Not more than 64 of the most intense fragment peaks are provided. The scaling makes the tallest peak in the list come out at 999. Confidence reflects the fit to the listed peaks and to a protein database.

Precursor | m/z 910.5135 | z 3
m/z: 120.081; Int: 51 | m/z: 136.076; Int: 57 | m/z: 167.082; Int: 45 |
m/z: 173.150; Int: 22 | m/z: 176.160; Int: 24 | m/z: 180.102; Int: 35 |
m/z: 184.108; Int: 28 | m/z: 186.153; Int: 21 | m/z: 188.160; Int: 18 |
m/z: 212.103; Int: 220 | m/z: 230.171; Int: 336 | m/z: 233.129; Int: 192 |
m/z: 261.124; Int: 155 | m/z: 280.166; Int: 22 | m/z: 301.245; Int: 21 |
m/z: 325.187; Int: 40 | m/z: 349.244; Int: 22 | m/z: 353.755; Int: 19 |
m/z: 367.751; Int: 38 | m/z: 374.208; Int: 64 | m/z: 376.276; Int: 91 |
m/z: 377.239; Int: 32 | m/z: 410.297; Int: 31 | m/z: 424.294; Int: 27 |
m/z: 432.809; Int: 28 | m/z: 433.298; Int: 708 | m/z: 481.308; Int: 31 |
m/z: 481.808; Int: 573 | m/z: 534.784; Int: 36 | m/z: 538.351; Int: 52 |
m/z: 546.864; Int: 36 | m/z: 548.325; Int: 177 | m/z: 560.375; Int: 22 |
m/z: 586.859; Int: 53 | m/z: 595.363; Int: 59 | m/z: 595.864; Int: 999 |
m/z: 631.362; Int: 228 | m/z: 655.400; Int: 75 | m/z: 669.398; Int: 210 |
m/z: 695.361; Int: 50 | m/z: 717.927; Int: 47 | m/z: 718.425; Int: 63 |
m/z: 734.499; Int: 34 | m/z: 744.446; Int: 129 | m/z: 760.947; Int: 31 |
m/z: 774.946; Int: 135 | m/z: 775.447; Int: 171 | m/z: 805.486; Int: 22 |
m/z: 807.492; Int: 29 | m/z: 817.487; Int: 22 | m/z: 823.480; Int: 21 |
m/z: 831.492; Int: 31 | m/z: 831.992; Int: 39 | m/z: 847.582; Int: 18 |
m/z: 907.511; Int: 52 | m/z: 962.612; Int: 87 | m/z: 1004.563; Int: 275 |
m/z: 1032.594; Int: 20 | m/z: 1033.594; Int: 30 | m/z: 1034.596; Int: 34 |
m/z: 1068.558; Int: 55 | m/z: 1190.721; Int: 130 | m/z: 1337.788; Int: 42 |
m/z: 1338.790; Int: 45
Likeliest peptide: (+229.16)-FK(+229.16)LDLDFPNLPYLM(+15.99)DGK(+229.16)
Est. probability: 99%
Other candidates: none
Modifications: a TMT 6/10/11-plex tag on the N-terminus, a TMT 6/10/11-plex tag on K2, oxidation on M14 and a TMT 6/10/11-plex tag on K17
Calculated monoisotopic mass: 2728.5118 Da
Matched intensity: 89%
Cleavages seen: 14 of 16
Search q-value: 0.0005
From protein: Glutathione S-transferase Mu 5 (Gstm5, P48774)
Location: 54-70
Measured neutral mass: 2728.519 Da
Order not shown by the fragments: P11-L13
Interpreted peaks:
376.28	y1+
433.30	y2+
548.33	y3+
695.36	y4+
1068.56	y7+
534.78	y7++
377.24	b1+
734.50	b2+
367.75	b2++
847.58	b3+
424.29	b3++
962.61	b4+
481.81	b4++
538.35	b5++
1190.72	b6+
595.86	b6++
1337.79	b7+
669.40	b7++
717.93	b8++
774.95	b9++
831.49	b10++
631.36	y4-CH4SO+
744.45	y5-CH4SO+
907.51	y6-CH4SO+
1004.56	y7-CH4SO+
586.86	b6-H2O++
349.24	a1+
184.11	internal-PN-CO
212.10	internal-PN
233.13	internal-PY-CO
261.12	internal-PY
325.19	internal-PNL
374.21	internal-LPY
120.08	imm(F)
136.08	imm(Y)
230.17	intact tag
718.43	b8++ iso1
775.45	b9++ iso1
831.99	b10++ iso1
1338.79	b7+ iso1

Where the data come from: The specimen is from Mus musculus. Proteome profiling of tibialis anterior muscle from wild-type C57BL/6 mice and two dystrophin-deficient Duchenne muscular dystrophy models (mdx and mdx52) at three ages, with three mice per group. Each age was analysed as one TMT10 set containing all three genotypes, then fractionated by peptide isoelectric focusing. Muscle cryosections lysed in SDS, filter-aided digestion with trypsin, TMT10plex labelling, IPG-IEF pH 3.7-4.9 peptide fractionation; nanoLC C18 with DMSO/formic acid gradient, Q Exactive data-dependent top-5 HCD. The enzyme used for digestion was trypsin. The instrument in this experiment was Q Exactive; ions were fragmented by HCD.